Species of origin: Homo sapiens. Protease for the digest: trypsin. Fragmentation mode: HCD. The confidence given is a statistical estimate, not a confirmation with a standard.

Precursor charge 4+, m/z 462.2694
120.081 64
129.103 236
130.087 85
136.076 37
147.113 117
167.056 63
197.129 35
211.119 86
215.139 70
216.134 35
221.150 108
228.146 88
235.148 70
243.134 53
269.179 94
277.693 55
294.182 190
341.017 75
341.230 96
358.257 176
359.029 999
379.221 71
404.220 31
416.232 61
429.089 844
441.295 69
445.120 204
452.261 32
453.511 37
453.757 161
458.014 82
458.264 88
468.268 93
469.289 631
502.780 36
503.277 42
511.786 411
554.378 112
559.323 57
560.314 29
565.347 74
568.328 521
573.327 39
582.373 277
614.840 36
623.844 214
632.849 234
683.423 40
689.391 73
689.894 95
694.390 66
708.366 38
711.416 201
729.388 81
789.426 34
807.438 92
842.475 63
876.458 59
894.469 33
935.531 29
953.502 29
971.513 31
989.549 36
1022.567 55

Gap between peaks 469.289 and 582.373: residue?
The residue matching the gap of 113.084 is leucine or isoleucine (L/I), residue mass 113.084.

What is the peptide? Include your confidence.
  ARLQLELSKVREEFK, probability 0.99

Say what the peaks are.
147.11 y1 +K, 294.18 y2 +F, 708.37 y5 +REE, 807.44 y6 +V, 404.22 y6²⁺, 935.53 y7 +K, 468.27 y7²⁺, 1022.57 y8 +S, 511.79 y8²⁺, 568.33 y9²⁺ +L, 379.22 y9³⁺, 632.85 y10²⁺ +E, 689.39 y11²⁺ +L, 228.15 b2 +AR, 341.23 b3 +L, 469.29 b4 +Q, 235.15 b4²⁺, 582.37 b5 +L, 711.42 b6 +E, 129.10 y1-H2O, 130.09 y1-NH3, 789.43 y6-H2O, 502.78 y8-H2O²⁺, 503.28 y8-NH3²⁺, 559.32 y9-H2O²⁺, 623.84 y10-H2O²⁺, 211.12 b2-NH3, 452.26 b4-NH3, 565.35 b5-NH3, 694.39 b6-NH3, 441.30 a4, 554.38 a5, 683.42 a6, 458.01 prec-NH3⁴⁺, 215.14 internal LE-CO, 216.13 internal SK, 243.13 internal LE, 458.26 internal ELSK, 120.08 F immonium, 689.89 y11²⁺ M+1

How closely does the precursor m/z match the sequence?
With a calculated m/z of 462.2691, the error comes to +0.7 ppm.

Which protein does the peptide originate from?
Prelamin-A/C (LMNA, P02545), residues 100 to 114.

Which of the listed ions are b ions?
b2, b3, b4, b5 and b6.